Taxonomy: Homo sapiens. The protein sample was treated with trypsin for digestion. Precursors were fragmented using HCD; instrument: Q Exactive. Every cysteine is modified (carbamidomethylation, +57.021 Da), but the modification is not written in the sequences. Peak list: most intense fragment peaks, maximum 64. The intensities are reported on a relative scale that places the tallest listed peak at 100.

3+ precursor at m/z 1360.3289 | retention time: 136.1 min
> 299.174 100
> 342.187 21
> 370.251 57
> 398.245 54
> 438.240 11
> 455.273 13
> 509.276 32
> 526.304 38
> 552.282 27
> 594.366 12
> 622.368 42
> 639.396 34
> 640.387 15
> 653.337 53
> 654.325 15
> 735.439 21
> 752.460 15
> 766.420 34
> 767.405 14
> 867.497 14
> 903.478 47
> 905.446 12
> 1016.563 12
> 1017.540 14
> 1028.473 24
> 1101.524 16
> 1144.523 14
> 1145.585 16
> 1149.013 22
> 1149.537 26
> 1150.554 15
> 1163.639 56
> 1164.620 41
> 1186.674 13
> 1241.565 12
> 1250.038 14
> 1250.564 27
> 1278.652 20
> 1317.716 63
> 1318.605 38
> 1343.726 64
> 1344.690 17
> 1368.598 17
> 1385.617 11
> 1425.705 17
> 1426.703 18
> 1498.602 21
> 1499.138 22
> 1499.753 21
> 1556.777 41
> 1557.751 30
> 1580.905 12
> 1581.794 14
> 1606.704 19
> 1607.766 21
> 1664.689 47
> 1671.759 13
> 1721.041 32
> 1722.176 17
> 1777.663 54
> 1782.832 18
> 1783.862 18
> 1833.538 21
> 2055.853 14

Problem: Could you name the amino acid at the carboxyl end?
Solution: Lysine, i.e. K.

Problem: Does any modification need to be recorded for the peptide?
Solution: Nope.

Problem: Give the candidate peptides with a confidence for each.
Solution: LANVQLLDTDGGFVHSDGAISCHDMFDFLHLTGGGYAK
Probability correct: 99%

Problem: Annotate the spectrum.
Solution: 299.17 is b3, 370.25 is a4, 398.25 is b4, 438.24 is y4, 509.28 is b5-NH3, 526.30 is b5, 552.28 is y6, 622.37 is b6-NH3, 639.40 is b6, 653.34 is y7, 735.44 is b7-NH3, 752.46 is b7, 766.42 is y8, 867.50 is b8, 903.48 is y9, 1016.56 is y10, 1028.47 is y18^2, 1149.01 is y21^2, 1163.64 is y11, 1241.57 is y23-NH3^2, 1250.04 is y23^2, 1278.65 is y12, 1318.61 is y24^2, 1344.69 is b13, 1425.71 is y13, 1426.70 is b14-NH3, 1556.78 is y14, 1606.70 is y30^2, 1671.76 is y15, 1782.83 is b17, 1783.86 is b33-H2O^2

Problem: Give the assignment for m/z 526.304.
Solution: The peak at m/z 526.304 comes from b5, that is, the first 5 residues (LANVQ), charge 1+.

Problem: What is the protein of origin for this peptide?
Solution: Platelet-activating factor acetylhydrolase IB subunit alpha2 (PAFAH1B2, P68402), residues 167 to 204.

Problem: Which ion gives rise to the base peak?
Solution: That's b3 at m/z 299.174, in other words the first 3 residues (LAN), charge 1+.

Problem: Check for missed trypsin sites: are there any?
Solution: Missed sites: 0.